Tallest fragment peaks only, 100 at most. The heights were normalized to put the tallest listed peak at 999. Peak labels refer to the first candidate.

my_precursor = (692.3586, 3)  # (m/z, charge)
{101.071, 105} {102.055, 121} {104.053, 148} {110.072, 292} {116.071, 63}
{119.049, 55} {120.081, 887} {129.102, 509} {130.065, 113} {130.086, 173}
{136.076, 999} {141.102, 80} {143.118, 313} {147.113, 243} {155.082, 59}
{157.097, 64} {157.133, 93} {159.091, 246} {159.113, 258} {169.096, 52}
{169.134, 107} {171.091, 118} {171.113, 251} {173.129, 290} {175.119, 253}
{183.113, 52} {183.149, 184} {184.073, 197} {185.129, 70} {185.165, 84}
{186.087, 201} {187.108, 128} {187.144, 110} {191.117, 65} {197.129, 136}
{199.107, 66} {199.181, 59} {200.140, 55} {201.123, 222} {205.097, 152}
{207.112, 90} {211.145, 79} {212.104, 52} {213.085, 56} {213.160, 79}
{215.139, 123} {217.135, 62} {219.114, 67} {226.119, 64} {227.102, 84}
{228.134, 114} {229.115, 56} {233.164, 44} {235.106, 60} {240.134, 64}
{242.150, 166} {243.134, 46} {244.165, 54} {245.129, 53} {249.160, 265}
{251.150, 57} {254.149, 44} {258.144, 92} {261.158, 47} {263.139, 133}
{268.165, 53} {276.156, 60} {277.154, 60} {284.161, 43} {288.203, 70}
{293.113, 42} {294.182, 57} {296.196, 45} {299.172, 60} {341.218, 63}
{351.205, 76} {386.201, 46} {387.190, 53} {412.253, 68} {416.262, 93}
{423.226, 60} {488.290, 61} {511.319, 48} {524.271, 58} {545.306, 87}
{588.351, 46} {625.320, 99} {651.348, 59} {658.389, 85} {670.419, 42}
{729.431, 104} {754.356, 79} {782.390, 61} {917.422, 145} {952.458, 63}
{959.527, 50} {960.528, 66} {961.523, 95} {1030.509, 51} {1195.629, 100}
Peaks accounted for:
* 147.11 = y1+ +K
* 276.16 = y2+ +E
* 423.23 = y3+ +F
* 524.27 = y4+ +T
* 625.32 = y5+ +T
* 754.36 = y6+ +E
* 917.42 = y7+ +Y
* 1030.51 = y8+ +L
* 171.11 = b2+ +AV
* 242.15 = b3+ +A
* 412.25 = b5+ +LG
* 511.32 = b6+ +V
* 129.10 = y1-H2O+
* 130.09 = y1-NH3+
* 258.14 = y2-H2O+
* 143.12 = a2+
* 228.13 = int. GVA
* 341.22 = int. VALG
* 102.06 = imm(E)
* 120.08 = imm(F)
* 136.08 = imm(Y)
Peptide: AVALGVAVGSGYLYETTFEK
Match probability: 99%
PTMs: none; Molecular formula: C96H147N21O30; Calculated monoisotopic mass: 2074.0623 Da; Intensity explained: 38%; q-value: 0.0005; Protein: Ketol-acid reductoisomerase, mitochondrial (ilv-2, P38674); Location: 237-256; Protein's organism: Neurospora crassa; Stretches of unproven order: A1-V2, L4-G5, A7-Y12

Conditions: The sample was sourced from Neurospora crassa. Sample details: strain: FGSC 2489; genotype: wild type; medium: Vogel's salts, pre-grown on 2% sucrose; treatment: glucomannodextrins; dose: 2 mM; time: 2 minute. The protein sample was treated with trypsin for digestion. The data come from Q Exactive.